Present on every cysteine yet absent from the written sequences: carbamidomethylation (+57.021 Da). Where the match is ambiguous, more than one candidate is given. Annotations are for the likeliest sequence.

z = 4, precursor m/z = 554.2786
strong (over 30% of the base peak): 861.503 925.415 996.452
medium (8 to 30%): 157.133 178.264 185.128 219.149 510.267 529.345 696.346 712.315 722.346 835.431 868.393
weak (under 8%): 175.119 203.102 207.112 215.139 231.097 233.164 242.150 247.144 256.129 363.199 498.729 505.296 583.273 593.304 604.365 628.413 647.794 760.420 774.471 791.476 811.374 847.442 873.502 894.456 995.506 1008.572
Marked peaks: 175.119 y1; 529.345 y5; 628.413 y6; 791.476 y7; 583.273 b10²⁺; 647.794 b11²⁺; 712.315 b12²⁺
Hits:
* HIDSAHLYNNEEYVGLAIR (prob. 90%)
Modifications: none; Molecular formula: C98H148N28O31; Precursor error: -0.6 ppm; Matched intensity: 12%; Bonds covered: 6 of 18; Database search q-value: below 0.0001; Protein: Aldo-keto reductase family 1 member C1 (AKR1C1, A0A2I3LFF3); Residues: 48-66; Measured neutral mass: 2213.085 Da
Looks chimeric with: LAGGDWFTSR [z=2] - 185.128 b2; 242.150 b3; 363.199 y3; 510.267 y4; 696.346 y5; 811.374 y6; 868.393 y7; 925.415 y8; 996.452 y9

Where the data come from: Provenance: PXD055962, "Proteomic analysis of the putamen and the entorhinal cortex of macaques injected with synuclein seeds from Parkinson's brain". The sample: organism: Papio (baboon). Proteins were cut into peptides with trypsin. MS2 spectra: HCD, acquired on Orbitrap Fusion Lumos.